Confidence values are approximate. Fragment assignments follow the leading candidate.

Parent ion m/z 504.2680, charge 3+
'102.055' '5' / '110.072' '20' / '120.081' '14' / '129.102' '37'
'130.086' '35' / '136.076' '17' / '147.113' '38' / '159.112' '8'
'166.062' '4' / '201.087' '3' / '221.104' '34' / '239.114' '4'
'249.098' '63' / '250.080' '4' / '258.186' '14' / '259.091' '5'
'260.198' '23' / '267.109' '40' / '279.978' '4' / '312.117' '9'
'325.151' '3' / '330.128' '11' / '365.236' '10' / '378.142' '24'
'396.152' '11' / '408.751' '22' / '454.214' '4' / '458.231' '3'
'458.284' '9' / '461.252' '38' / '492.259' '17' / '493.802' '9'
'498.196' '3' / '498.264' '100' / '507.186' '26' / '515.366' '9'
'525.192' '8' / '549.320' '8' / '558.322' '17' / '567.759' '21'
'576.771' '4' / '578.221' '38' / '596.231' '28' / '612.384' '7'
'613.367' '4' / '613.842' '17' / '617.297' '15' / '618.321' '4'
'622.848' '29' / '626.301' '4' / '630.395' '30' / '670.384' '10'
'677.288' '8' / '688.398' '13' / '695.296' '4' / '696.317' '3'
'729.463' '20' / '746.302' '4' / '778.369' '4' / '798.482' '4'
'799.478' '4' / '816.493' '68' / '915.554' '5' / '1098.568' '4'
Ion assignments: y1 +K = 147.113, y2 +L = 260.198, y4 +RV = 515.366, y4++ = 258.186, y5 +D = 630.395, y6 +V = 729.463, y6++ = 365.236, y7 +S = 816.493, y7++ = 408.751, y8 +V = 915.554, y8++ = 458.284, y9++ +A = 493.802, y10++ +E = 558.322, y11++ +E = 622.848, y12+++ +H = 461.252, b2 +EH = 267.109, b3 +E = 396.152, b4 +E = 525.192, b5 +A = 596.231, b6 +V = 695.296, b10++ = 576.771, b11++ +V = 626.301, y1-H2O = 129.102, y1-NH3 = 130.086, y5-H2O = 612.384, y5-NH3 = 613.367, y7-H2O = 798.482, y7-NH3 = 799.478, y10-H2O++ = 549.320, y11-H2O++ = 613.842, b2-H2O = 249.098, b3-H2O = 378.142, b4-H2O = 507.186, b5-H2O = 578.221, b6-H2O = 677.288, b10-H2O++ = 567.759, b11-H2O++ = 617.297, a1 = 102.055, a2 = 239.114, prec-H2O+++ = 498.264, int. EA = 201.087, int. EE = 259.091, int. EEA-H2O = 312.117, int. EEA = 330.128, immonium H = 110.072
Proposed sequence: EHEEAVSVDRVLK
Posterior probability: 99%
Modifications: none
Chemical formula: C64H107N19O23
Theoretical neutral mass: 1509.7787 Da
Precursor error: +2.3 ppm
Explained intensity: 85%
Protein match: S-methyl-5'-thioadenosine phosphorylase (MTAP, Q13126)
Protein's organism: Homo sapiens
Residues whose order the peaks leave open: none

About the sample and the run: The specimen is from Homo sapiens. Sample conditions: material: colorectal tissue, microdissected cells (FFPE); clinical group: adenoma. The digestion used trypsin. Fragmented by HCD.